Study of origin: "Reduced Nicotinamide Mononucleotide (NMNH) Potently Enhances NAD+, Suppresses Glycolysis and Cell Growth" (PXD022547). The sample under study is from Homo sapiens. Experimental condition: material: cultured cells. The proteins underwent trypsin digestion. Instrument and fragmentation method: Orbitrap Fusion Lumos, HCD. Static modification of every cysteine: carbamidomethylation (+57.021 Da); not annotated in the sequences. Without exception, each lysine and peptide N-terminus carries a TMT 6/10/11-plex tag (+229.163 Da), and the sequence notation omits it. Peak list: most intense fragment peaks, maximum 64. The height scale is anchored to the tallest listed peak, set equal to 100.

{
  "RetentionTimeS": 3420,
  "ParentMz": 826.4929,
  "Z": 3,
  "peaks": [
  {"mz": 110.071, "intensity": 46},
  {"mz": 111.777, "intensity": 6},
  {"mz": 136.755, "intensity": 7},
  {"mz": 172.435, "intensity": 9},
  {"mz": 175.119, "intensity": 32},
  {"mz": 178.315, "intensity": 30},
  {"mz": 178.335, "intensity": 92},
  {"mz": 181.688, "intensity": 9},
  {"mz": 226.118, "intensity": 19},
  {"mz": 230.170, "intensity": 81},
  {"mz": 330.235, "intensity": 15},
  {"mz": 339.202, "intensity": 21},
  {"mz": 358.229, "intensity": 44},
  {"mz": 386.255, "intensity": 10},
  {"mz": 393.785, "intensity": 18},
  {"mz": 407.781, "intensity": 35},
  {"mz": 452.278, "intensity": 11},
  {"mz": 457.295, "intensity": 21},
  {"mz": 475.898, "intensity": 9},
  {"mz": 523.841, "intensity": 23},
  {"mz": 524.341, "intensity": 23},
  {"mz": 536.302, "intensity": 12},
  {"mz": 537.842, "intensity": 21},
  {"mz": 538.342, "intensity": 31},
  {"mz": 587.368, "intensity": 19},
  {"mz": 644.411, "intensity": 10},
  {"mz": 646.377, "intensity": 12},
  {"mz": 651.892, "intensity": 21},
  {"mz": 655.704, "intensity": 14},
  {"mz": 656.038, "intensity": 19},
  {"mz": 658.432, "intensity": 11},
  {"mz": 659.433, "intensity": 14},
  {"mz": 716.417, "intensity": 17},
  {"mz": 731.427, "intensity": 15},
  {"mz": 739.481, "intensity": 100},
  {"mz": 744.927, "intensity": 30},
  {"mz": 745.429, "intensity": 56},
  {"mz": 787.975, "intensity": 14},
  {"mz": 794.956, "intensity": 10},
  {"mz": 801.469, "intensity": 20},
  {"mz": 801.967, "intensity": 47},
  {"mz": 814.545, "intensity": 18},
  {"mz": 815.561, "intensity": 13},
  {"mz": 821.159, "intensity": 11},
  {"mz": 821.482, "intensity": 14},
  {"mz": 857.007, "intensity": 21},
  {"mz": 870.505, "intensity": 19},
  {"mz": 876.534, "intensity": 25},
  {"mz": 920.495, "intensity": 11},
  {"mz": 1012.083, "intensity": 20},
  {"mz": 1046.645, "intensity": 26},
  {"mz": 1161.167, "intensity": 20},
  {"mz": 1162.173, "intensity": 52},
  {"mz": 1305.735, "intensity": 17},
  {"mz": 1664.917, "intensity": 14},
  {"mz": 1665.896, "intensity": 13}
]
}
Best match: QVKPYVEEGLHPQIIIR - confident
Elemental formula: C109[13C]8H191N27[15N]2O29
Calculated monoisotopic mass: 2476.4572 Da
Precursor error: -0.1 ppm
Share of listed intensity explained: 44%
Protein match: T-complex protein 1 subunit eta (CCT7, Q99832)
Species: Homo sapiens
Measured neutral mass: 2476.457 Da
Order taken from the database: P4-Y5, P12-I16
Interpreted peaks:
110.07	H immonium
175.12	y1+
230.17	tag ion
330.24	a1+
339.20	internal-PQI
358.23	b1+
407.78	b3++
457.30	b2+
537.84	b5++
587.37	b6++
651.89	b7++
716.42	b8++
739.48	y6+
744.93	b9++
801.47	b10++
814.55	b3+
876.53	y7+
1046.65	y9+